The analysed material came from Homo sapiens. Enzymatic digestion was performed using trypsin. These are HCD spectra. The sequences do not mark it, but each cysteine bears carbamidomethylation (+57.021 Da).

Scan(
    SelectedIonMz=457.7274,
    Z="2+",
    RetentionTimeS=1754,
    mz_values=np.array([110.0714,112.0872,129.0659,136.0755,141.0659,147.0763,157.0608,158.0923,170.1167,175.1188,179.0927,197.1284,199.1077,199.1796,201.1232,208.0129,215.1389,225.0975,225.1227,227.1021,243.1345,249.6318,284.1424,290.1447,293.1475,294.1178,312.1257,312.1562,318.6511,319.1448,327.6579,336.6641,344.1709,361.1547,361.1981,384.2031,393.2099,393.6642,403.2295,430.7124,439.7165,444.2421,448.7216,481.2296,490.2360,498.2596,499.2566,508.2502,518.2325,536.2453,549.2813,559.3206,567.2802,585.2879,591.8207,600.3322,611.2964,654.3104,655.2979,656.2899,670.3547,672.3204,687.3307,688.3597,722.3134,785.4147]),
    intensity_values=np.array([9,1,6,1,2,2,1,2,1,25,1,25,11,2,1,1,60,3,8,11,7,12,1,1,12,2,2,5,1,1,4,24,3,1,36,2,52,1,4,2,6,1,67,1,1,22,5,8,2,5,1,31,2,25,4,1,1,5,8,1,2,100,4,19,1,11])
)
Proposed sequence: ELSSHWR
Match probability: 0.99
PTMs: none | Molecular formula: C40H59N13O12 | Theoretical neutral mass: 913.4406 Da | Protein match: Lysophosphatidic acid receptor 2 (LPAR2, Q9HBW0) | Protein positions: 20-26 | Species: Homo sapiens
Labelled peaks:
immonium H	110.0714
immonium R-NH3	112.0872
y1-NH3	158.0923
y1	175.1188
int LS	201.1232
a2	215.1389
int SH	225.0975
b2-H2O	225.1227
b2	243.1345
y4-H2O(2+)	284.1424
y4(2+)	293.1475
b3-H2O	312.1562
y5-H2O(2+)	327.6579
y5(2+)	336.6641
y2-NH3	344.1709
y2	361.1981
y6-H2O(2+)	384.2031
y6(2+)	393.2099
prec-H2O(2+)	448.7216
y3-NH3	481.2296
y3	498.2596
b5-H2O	536.2453
y4-H2O	567.2802
y4	585.2879
y5-H2O	654.3104
y5-NH3	655.2979
y5	672.3204
y6	785.4147